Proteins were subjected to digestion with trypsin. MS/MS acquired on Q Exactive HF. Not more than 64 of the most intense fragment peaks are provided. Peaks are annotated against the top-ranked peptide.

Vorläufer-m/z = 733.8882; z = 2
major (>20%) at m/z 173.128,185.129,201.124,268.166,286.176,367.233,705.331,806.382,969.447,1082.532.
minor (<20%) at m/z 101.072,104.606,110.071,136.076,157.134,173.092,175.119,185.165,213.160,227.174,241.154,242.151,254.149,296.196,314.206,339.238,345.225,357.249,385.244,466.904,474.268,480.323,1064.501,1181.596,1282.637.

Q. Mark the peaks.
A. {"175.12": "y1 +R", "345.23": "y3 +GL", "474.27": "y4 +E", "705.33": "y6 +C(cam)A", "806.38": "y7 +T", "969.45": "y8 +Y", "1082.53": "y9 +L", "1181.60": "y10 +V", "1282.64": "y11 +T", "185.13": "b2 +LA", "286.18": "b3 +T", "385.24": "b4 +V", "268.17": "b3-18", "367.23": "b4-18", "480.32": "b5-18", "157.13": "a2", "357.25": "a4", "173.09": "int(AT)", "173.13": "int(TV-28)", "185.17": "int(VL-28)", "201.12": "int(TV)", "213.16": "int(VL)", "296.20": "int(TVL-18)", "314.21": "int(TVL)", "136.08": "Imm-Y"}

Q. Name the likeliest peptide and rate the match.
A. LATVLYTC(cam)AEGLR
Reliability: high, 99%
Other contenders: none in contention

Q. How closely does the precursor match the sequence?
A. The theoretical value, m/z 733.8872, yields a relative error of +1.3 ppm.

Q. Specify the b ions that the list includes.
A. b2, b3 and b4.